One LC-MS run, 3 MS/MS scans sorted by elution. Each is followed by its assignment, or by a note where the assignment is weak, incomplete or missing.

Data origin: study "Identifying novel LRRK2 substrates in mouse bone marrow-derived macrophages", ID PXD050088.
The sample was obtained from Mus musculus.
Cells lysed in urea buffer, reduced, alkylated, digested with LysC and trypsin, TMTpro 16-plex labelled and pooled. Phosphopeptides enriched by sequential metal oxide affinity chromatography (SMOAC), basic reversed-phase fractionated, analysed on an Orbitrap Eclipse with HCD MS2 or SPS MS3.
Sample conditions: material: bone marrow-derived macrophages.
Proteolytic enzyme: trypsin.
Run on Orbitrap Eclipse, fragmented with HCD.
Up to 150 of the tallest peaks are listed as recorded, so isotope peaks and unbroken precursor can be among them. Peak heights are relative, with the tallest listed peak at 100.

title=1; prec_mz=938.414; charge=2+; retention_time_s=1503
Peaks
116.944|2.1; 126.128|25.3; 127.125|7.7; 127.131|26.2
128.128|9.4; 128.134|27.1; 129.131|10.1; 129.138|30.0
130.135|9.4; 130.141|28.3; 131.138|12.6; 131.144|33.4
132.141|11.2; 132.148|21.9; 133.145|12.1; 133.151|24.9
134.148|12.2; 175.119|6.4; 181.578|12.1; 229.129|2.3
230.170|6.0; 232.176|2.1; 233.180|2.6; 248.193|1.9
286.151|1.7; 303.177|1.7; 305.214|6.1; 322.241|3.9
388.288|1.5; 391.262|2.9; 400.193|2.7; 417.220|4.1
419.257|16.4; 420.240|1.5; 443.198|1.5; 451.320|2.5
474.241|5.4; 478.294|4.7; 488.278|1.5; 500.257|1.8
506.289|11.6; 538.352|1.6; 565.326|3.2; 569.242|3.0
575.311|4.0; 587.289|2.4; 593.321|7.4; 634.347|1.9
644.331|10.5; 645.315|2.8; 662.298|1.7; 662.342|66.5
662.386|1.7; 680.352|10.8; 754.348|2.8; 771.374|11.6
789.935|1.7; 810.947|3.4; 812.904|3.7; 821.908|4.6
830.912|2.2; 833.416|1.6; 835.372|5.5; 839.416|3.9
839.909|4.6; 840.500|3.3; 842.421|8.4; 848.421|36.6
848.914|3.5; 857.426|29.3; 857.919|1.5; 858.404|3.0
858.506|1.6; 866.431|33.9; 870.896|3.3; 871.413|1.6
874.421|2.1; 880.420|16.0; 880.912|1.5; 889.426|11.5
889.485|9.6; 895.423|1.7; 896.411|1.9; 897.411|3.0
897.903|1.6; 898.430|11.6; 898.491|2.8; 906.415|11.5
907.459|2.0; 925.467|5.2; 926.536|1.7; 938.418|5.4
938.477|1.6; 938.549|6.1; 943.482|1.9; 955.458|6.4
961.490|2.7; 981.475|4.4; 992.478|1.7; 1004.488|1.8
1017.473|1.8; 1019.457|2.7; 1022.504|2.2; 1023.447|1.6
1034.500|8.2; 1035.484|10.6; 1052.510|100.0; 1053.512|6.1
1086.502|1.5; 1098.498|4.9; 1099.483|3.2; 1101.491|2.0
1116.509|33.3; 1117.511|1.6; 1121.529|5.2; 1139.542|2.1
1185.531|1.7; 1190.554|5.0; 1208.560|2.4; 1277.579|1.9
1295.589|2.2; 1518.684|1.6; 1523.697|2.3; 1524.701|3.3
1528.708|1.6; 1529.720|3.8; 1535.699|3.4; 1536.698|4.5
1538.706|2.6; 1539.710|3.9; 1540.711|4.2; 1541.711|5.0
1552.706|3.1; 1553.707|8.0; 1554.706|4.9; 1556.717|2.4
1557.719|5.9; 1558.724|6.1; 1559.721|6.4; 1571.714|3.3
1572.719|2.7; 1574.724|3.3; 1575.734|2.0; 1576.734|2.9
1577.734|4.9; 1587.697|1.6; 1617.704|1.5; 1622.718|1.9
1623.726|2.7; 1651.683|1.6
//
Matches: {"(+304.21)-NSSS(+79.97)PPSPSSM(+15.99)NQR": 0.98}
Intensity explained: 59%; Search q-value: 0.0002; Organism: Mus musculus; Precursor neutral mass: 1874.813 Da; Stretches of unproven order: P6-S7, P8-M11
Fragment ions: [(126.128, "reporter"), (127.125, "reporter"), (127.131, "reporter"), (128.128, "reporter"), (128.134, "reporter"), (129.131, "reporter"), (129.138, "reporter"), (130.135, "reporter"), (130.141, "reporter"), (131.138, "reporter"), (131.144, "reporter"), (132.141, "reporter"), (132.148, "reporter"), (133.145, "reporter"), (133.151, "reporter"), (134.148, "reporter"), (175.119, "y1"), (286.151, "y2-NH3"), (303.177, "y2"), (305.214, "cleaved tag"), (391.262, "a1"), (400.193, "y3-NH3"), (417.220, "y3"), (419.257, "b1"), (478.294, "a2"), (488.278, "b2-H2O"), (500.257, "y4-CH4SO"), (506.289, "b2"), (565.326, "a3"), (575.311, "b3-H2O"), (587.289, "y5-CH4SO"), (593.321, "b3"), (662.342, "b4-H3PO4"), (771.374, "y7-CH4SO"), (835.372, "y7"), (858.404, "y8-CH4SO"), (889.426, "precursor-H3PO4^2"), (906.415, "precursor-CH4SO^2"), (938.418, "precursor^2"), (943.482, "b7-H3PO4"), (955.458, "y9-CH4SO"), (1019.457, "y9"), (1023.447, "b7-H2O"), (1052.510, "y10-CH4SO"), (1053.512, "y10-CH4SO+i"), (1098.498, "y10-H2O"), (1099.483, "y10-NH3"), (1116.509, "y10"), (1117.511, "y10+i"), (1185.531, "y11-H3PO4")]

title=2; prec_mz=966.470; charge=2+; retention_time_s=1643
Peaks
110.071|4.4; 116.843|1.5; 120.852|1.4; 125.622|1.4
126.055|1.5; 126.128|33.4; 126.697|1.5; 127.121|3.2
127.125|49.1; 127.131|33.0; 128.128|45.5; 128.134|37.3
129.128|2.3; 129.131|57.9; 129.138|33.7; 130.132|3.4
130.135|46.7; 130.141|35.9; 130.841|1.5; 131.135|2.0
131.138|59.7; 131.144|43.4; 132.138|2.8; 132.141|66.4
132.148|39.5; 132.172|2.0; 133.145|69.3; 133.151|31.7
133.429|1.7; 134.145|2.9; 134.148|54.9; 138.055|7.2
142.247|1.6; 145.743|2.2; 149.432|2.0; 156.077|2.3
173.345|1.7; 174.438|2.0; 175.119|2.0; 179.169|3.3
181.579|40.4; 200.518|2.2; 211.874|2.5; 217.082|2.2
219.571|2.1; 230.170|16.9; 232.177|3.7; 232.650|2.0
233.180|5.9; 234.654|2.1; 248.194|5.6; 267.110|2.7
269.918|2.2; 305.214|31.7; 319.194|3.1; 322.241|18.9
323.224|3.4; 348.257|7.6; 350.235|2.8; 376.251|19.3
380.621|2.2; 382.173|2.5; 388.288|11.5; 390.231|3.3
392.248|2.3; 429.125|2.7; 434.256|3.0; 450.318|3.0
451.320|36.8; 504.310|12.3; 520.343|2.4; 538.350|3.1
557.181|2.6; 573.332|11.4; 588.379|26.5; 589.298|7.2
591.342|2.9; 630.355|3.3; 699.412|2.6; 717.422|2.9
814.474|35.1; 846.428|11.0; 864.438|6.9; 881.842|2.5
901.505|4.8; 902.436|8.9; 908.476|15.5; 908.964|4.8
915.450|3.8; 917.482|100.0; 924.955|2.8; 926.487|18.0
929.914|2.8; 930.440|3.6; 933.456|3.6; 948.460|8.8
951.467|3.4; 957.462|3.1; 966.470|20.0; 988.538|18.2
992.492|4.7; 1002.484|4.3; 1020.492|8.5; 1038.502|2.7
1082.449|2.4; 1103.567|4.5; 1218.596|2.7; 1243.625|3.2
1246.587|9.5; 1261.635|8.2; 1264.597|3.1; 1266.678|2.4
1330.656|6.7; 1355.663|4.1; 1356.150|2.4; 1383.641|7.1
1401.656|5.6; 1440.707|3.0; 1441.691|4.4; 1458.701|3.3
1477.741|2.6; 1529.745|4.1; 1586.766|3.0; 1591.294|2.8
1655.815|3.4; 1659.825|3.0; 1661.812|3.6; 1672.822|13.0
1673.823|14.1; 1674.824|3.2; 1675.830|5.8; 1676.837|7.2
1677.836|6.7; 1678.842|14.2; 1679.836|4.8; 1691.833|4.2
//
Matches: {"(+304.21)-AQS(+79.97)GTDSSPEHK(+304.21)": 0.85, "(+304.21)-AQSGT(+79.97)DSSPEHK(+304.21)": 0.10}
Intensity explained: 74%; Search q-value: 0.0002; Organism: Mus musculus; Precursor neutral mass: 1930.925 Da; Stretches of unproven order: G4-T5
Fragment ions, assuming the first: [(110.071, "imm H"), (126.128, "reporter"), (127.121, "reporter"), (127.125, "reporter"), (127.131, "reporter"), (128.128, "reporter"), (128.134, "reporter"), (129.128, "reporter"), (129.131, "reporter"), (129.138, "reporter"), (130.132, "reporter"), (130.135, "reporter"), (130.141, "reporter"), (131.135, "reporter"), (131.138, "reporter"), (131.144, "reporter"), (132.138, "reporter"), (132.141, "reporter"), (132.148, "reporter"), (133.145, "reporter"), (133.151, "reporter"), (134.145, "reporter"), (134.148, "reporter"), (217.082, "int TD"), (267.110, "int EH"), (305.214, "cleaved tag"), (348.257, "a1"), (376.251, "b1"), (451.320, "y1"), (504.310, "b2"), (573.332, "b3-H3PO4"), (588.379, "y2"), (630.355, "b4-H3PO4"), (699.412, "y3-H2O"), (717.422, "y3"), (814.474, "y4"), (846.428, "b6-H3PO4"), (901.505, "y5"), (917.482, "precursor-H3PO4^2"), (933.456, "b7-H3PO4"), (957.462, "precursor-H2O^2"), (966.470, "precursor^2"), (988.538, "y6"), (1020.492, "b8-H3PO4"), (1103.567, "y7"), (1243.625, "y9-H2O"), (1246.587, "b10-H3PO4"), (1261.635, "y9"), (1330.656, "y10-H3PO4"), (1383.641, "b11-H3PO4"), (1458.701, "y11-H3PO4")]

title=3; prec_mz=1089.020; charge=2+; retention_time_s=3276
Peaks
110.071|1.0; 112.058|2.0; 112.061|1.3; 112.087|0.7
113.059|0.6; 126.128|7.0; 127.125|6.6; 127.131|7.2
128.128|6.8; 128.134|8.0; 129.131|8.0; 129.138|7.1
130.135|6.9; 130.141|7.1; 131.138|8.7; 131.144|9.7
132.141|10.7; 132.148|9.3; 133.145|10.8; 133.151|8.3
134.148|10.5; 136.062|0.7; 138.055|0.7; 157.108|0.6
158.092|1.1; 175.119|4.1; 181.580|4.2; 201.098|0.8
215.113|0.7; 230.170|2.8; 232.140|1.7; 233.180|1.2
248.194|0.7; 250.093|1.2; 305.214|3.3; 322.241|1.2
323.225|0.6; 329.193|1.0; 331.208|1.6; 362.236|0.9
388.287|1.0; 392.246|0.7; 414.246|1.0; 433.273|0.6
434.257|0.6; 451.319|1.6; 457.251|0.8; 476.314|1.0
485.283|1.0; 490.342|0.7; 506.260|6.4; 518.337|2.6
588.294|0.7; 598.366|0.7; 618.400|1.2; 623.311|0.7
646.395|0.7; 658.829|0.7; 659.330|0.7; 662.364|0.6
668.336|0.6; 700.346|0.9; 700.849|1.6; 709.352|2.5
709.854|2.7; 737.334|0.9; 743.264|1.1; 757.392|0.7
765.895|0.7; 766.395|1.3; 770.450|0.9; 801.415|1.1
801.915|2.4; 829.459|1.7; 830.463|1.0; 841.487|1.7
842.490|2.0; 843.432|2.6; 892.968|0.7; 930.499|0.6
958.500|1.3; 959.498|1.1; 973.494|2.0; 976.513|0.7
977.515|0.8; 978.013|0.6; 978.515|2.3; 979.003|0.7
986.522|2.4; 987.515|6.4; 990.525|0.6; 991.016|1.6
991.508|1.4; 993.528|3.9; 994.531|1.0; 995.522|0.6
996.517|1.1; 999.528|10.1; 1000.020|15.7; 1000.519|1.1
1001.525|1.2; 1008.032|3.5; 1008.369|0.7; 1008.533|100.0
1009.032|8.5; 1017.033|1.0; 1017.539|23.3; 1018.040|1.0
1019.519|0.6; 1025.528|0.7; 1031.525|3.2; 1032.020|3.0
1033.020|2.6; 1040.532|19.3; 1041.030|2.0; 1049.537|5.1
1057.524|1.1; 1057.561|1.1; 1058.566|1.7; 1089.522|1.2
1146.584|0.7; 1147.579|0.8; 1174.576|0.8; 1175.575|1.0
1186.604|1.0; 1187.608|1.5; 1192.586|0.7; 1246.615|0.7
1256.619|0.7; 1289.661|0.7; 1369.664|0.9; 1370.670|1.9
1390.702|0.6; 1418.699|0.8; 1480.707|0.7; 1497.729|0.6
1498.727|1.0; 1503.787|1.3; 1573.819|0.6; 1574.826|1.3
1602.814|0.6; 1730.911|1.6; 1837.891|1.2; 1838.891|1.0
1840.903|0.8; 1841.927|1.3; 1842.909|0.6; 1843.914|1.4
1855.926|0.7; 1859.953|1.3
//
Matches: {"(+304.21)-GRQGGS(+79.97)ESEAATLAM(+15.99)VGR": 0.65, "(+304.21)-GRQGGSES(+79.97)EAATLAM(+15.99)VGR": 0.15, "(+304.21)-GRQGGSESEAAT(+79.97)LAM(+15.99)VGR": 0.05}
Organism: Mus musculus; Precursor neutral mass: 2176.025 Da
Fragment ions, assuming the first: [(112.087, "imm R-NH3"), (126.128, "reporter"), (127.125, "reporter"), (127.131, "reporter"), (128.128, "reporter"), (128.134, "reporter"), (129.131, "reporter"), (129.138, "reporter"), (130.135, "reporter"), (130.141, "reporter"), (131.138, "reporter"), (131.144, "reporter"), (132.141, "reporter"), (132.148, "reporter"), (133.145, "reporter"), (133.151, "reporter"), (134.148, "reporter"), (157.108, "y1-H2O"), (158.092, "y1-NH3"), (175.119, "y1"), (215.113, "y2-NH3"), (232.140, "y2"), (305.214, "cleaved tag"), (331.208, "y3"), (362.236, "b1"), (414.246, "y4-CH4SO"), (485.283, "y5-CH4SO"), (490.342, "a2"), (518.337, "b2"), (598.366, "y6-CH4SO"), (618.400, "a3"), (623.311, "b10-H3PO4^2"), (646.395, "b3"), (658.829, "b11-H3PO4^2"), (659.330, "b11-H3PO4^2+i"), (662.364, "y6"), (709.352, "b12-H3PO4^2"), (709.854, "b12-H3PO4^2+i"), (765.895, "b13-H3PO4^2"), (766.395, "b13-H3PO4^2+i"), (770.450, "y8-CH4SO"), (801.415, "b14-H3PO4^2"), (829.459, "b6-H3PO4"), (830.463, "b6-H3PO4+i"), (841.487, "y9-CH4SO"), (958.500, "b7-H3PO4"), (959.498, "b7-H3PO4+i"), (1057.561, "y11-CH4SO"), (1174.576, "b9-H3PO4"), (1175.575, "b9-H3PO4+i"), (1186.604, "y12-CH4SO"), (1187.608, "y12-CH4SO+i")]